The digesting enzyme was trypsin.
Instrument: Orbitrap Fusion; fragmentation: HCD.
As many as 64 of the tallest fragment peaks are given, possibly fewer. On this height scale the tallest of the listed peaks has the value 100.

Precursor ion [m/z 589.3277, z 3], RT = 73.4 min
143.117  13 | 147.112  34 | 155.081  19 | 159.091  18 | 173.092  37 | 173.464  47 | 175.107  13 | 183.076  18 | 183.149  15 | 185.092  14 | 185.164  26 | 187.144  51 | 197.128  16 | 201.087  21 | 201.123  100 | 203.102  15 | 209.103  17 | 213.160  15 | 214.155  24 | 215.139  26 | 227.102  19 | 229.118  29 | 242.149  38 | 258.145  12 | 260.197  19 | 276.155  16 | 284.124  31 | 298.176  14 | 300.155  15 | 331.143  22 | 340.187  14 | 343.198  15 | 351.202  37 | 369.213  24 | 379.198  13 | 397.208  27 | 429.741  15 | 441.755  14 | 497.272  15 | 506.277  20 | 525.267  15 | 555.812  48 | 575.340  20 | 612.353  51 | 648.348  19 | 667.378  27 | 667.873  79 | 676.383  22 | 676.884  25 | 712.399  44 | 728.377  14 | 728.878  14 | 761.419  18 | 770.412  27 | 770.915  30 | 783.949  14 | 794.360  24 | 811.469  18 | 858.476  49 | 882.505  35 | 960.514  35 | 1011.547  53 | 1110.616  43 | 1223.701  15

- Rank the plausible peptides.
  EATLQIVEAVHSVLEK
How sure: 99%
Close rivals: none

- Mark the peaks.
  201.123 int VE-CO; 667.873 y12-NH3 2+; 1011.547 y9; 187.144 int TL-CO; 612.353 y11 2+; 555.812 y10 2+; 712.399 y6; 1110.616 y10; 242.149 int LQ; 173.092 a2; 882.505 y8; 147.112 y1; 284.124 b3-H2O; 229.118 int VE; 667.378 y12-H2O 2+; 397.208 b4-H2O; 185.164 int IV-CO; 215.139 int TL; 676.884 y12 2+ isotope; 214.155 int LQ-CO; 676.383 y12 2+; 201.087 b2; 575.340 y5; 506.277 y9 2+; 811.469 y7; 183.076 b2-H2O; 276.155 y2; 197.128 int TL-H2O; 343.198 int TLQ; 1223.701 y11; 213.160 int IV; 300.155 int VEA; 497.272 y9-H2O 2+; 525.267 b5-H2O; 441.755 y8 2+; 258.145 y2-H2O

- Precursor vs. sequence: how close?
  The deviation from the calculated m/z of 589.3280 is -0.5 ppm.